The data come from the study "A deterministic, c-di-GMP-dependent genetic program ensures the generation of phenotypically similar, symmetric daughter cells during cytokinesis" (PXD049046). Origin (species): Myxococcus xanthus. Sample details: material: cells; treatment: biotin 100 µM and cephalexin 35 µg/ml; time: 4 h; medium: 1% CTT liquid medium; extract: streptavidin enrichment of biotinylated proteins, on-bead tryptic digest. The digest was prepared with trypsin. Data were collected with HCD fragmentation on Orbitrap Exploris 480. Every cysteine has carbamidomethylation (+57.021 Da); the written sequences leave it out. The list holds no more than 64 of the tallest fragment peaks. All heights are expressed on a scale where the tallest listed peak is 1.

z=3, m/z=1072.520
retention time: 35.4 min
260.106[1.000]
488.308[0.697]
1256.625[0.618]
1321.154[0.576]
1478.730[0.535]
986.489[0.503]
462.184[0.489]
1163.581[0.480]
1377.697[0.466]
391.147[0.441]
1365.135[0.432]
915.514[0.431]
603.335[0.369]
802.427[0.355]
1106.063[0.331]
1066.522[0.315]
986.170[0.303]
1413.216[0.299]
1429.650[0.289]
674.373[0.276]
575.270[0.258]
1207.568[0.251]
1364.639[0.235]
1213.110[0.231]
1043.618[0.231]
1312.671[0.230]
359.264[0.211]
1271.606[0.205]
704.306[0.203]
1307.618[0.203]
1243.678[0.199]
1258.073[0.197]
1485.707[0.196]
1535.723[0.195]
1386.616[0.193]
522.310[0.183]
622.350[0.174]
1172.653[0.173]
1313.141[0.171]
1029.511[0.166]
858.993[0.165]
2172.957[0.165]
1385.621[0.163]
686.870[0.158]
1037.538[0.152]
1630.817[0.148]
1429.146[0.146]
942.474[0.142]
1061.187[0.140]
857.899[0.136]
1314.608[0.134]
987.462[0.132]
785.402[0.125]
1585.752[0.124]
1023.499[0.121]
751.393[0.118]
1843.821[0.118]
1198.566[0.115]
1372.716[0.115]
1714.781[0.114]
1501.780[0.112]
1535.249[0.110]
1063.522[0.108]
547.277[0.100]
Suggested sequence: MQMALESVDHTAASIEEEAEKIQAN[Deamidated]ELVK (99%)
Calculated monoisotopic mass: 3214.5374 Da
Share of listed intensity explained: 83%
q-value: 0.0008
Observed mass: 3214.538 Da
Fragment assignments:
260.106[1.000] = b2
488.308[0.697] = y4
1256.625[0.618] = y23 2+
1321.154[0.576] = y24 2+
1478.730[0.535] = y27 2+
986.489[0.503] = unknown
462.184[0.489] = b4
1163.581[0.480] = y21 2+
1377.697[0.466] = y25 2+
391.147[0.441] = b3
1365.135[0.432] = b25 2+ isotope
915.514[0.431] = y8
603.335[0.369] = y5
802.427[0.355] = y7
1106.063[0.331] = y20 2+
1066.522[0.315] = parent-H2O 3+
986.170[0.303] = unknown
1413.216[0.299] = y26 2+
1429.650[0.289] = b26 2+ isotope
674.373[0.276] = y6
575.270[0.258] = b5
1207.568[0.251] = b22 2+
1364.639[0.235] = b25 2+
1213.110[0.231] = y22 2+
1043.618[0.231] = y9
1312.671[0.230] = unknown
359.264[0.211] = y3
1271.606[0.205] = b23 2+
704.306[0.203] = b6
1307.618[0.203] = unknown
1243.678[0.199] = y11
1258.073[0.197] = unknown
1485.707[0.196] = b27 2+
1535.723[0.195] = unknown
1386.616[0.193] = b13 isotope
522.310[0.183] = y9 2+
622.350[0.174] = y11 2+
1172.653[0.173] = y10
1313.141[0.171] = unknown
1029.511[0.166] = unknown
858.993[0.165] = unknown
2172.957[0.165] = b20
1385.621[0.163] = b13
686.870[0.158] = y12 2+
1037.538[0.152] = y19 2+
1630.817[0.148] = y14
1429.146[0.146] = b26 2+
942.474[0.142] = y17-H2O 2+
1061.187[0.140] = unknown
857.899[0.136] = b16 2+
1314.608[0.134] = unknown
987.462[0.132] = unknown
785.402[0.125] = y7-NH3
1585.752[0.124] = b15
1023.499[0.121] = unknown
751.393[0.118] = y13 2+
1843.821[0.118] = b17
1198.566[0.115] = b22-H2O 2+
1372.716[0.115] = y12
1714.781[0.114] = b16
1501.780[0.112] = y13
1535.249[0.110] = b28 2+
1063.522[0.108] = unknown
547.277[0.100] = a5